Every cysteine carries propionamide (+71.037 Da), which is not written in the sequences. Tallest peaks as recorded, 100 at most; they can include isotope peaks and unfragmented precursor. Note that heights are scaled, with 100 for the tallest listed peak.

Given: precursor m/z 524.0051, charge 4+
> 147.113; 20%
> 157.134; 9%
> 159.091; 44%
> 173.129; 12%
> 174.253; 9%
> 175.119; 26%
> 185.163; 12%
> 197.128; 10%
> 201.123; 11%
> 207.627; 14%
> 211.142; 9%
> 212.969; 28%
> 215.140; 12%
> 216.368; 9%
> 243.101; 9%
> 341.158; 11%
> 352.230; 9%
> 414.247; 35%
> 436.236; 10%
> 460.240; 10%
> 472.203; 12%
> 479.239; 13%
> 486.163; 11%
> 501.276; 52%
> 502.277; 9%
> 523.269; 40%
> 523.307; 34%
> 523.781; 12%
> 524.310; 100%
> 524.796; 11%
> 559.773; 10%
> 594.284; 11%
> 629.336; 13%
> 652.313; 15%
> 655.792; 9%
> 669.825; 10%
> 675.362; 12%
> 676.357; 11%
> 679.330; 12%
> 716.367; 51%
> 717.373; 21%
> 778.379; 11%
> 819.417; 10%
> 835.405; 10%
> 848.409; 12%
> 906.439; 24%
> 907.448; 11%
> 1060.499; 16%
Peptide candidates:
1. GAVEAAHQAAPGWMSQSPAAR (prob. 0.90)
Modified residues: none; Monoisotopic mass: 2091.9909 Da; Precursor mass error: +0.2 ppm; Bond coverage: 8 of 20; From protein: Aldehyde dehydrogenase family 16 member A1 (ALDH16A1, A6QR56); Protein's organism: Bos taurus; Order taken from the database: A2-A9, P11-M14, P18-A20
Ions assigned:
ion	m/z
W immonium	159.091
y1	175.119
y4(2+)	207.627
internal PGW	341.158
y4	414.247
internal PGWM	472.203
y5	501.276
y5 13C	502.277
y11(2+)	594.284
y6	629.336
y20(3+)	679.330
y7	716.367
y7 13C	717.373
b9	835.405
b10	906.439
b10 13C	907.448

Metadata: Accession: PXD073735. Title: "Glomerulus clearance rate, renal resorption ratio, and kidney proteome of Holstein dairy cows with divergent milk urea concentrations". Sample origin: Bos taurus. Recorded for this sample: strain: German Holstein; material: kidney cortex and medulla; medium: total mixed ration, 15% crude protein. Digested with trypsin. Recorded on Q Exactive HF.